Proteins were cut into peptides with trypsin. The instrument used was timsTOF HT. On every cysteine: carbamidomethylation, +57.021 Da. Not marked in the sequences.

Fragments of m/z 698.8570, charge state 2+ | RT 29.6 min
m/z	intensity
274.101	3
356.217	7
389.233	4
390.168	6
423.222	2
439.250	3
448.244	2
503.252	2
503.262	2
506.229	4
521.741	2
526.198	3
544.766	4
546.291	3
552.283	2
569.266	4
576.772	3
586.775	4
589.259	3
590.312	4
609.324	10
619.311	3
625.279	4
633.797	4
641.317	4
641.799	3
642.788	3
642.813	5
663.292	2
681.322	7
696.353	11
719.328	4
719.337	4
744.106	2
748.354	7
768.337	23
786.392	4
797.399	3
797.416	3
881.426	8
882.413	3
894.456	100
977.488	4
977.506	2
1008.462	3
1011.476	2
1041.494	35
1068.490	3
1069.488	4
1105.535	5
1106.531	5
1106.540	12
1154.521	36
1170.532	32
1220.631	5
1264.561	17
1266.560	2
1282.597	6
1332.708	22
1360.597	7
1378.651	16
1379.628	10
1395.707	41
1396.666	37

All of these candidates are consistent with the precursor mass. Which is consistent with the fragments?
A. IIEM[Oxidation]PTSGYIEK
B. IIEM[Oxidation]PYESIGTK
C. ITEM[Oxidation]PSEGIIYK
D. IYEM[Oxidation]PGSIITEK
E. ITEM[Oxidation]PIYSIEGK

A, which is IIEM[Oxidation]PTSGYIEK. Matching the b and y ions to the spectrum gives 10 for A, 6 for B, 0 for C, 0 for D and 1 for E.

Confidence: very strong, 99%
Peak labels:
894.456 → y8
1041.494 → y9
1170.532 → y10
696.353 → y6
609.324 → y5
356.217 → b3
390.168 → int IEM[Oxidation]
1106.531 → y10-CH4SO
389.233 → y3
633.797 → y11-NH3^2
977.488 → y9-CH4SO
619.311 → int PTSGYI
797.399 → y7
1008.462 → b9
576.772 → y10-H2O^2
439.250 → b4-CH4SO
503.252 → b4
Likely co-fragmented peptide: IQSGEISEEEFK/2 at m/z 698.34, with y3 423.222, y6 768.337, y7 881.426, y10 1154.521